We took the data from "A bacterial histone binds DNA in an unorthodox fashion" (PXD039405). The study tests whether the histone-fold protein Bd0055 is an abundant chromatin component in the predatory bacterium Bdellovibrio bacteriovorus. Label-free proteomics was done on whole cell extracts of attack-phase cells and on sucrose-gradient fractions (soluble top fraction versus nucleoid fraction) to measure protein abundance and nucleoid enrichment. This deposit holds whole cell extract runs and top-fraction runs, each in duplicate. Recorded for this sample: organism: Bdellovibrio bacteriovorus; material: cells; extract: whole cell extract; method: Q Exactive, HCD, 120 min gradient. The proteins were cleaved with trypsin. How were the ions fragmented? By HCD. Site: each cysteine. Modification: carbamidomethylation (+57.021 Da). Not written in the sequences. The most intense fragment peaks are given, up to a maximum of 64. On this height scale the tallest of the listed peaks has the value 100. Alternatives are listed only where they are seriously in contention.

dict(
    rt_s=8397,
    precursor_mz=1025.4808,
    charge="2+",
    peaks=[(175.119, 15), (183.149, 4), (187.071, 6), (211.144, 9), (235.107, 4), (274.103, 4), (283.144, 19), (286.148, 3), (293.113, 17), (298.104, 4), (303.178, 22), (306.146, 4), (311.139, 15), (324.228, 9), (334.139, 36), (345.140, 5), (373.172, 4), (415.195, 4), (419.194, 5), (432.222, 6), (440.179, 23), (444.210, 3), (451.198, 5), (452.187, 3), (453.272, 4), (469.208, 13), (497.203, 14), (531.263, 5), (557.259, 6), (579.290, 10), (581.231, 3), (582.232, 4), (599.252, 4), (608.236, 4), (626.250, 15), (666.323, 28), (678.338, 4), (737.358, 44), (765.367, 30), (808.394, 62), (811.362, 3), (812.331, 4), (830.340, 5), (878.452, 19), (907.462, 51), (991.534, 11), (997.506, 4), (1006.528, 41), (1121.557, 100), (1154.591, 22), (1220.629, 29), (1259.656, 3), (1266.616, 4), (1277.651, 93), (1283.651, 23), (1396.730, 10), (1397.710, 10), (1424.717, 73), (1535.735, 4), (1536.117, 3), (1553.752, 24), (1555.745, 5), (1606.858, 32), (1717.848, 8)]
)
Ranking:
1) ADFYEFGVDVVAASFEQR (confidence 0.99)
PTMs: none
Chemical formula: C94H132N22O30
Mass error: -0.5 ppm
Explained intensity: 75%
Backbone bonds with an ion: 16 of 17
From protein: GTPase Der (der, A0A1Z3N8K0)
Protein's organism: Bdellovibrio bacteriovorus
Observed mass: 2048.947 Da
Order not shown by the fragments: A1-D2
Fragment matches: 175.12: y1+; 303.18: y2+; 432.22: y3+; 579.29: y4+; 666.32: y5+; 737.36: y6+; 808.39: y7+; 907.46: y8+; 1006.53: y9+; 1121.56: y10+; 1220.63: y11+; 1277.65: y12+; 1424.72: y13+; 1553.75: y14+; 187.07: b2+; 334.14: b3+; 497.20: b4+; 626.25: b5+; 830.34: b7+; 286.15: y2-NH3+; 415.20: y3-NH3+; 1535.74: y14-H2O+; 608.24: b5-H2O+; 812.33: b7-H2O+; 306.15: a3+; 469.21: a4+; 235.11: int SF; 283.14: int FY-CO; 293.11: int YE; 311.14: int FY; 419.19: int FGVD; 440.18: int FYE
Likely co-fragmented peptide: VSADAPLLEYLISFNQNR [z=2] - 373.17: b4+; 444.21: b5+; 531.26: y4+; 765.37: y6+; 878.45: y7+; 991.53: y8+; 1154.59: y9+; 1396.73: y11+; 1606.86: y13+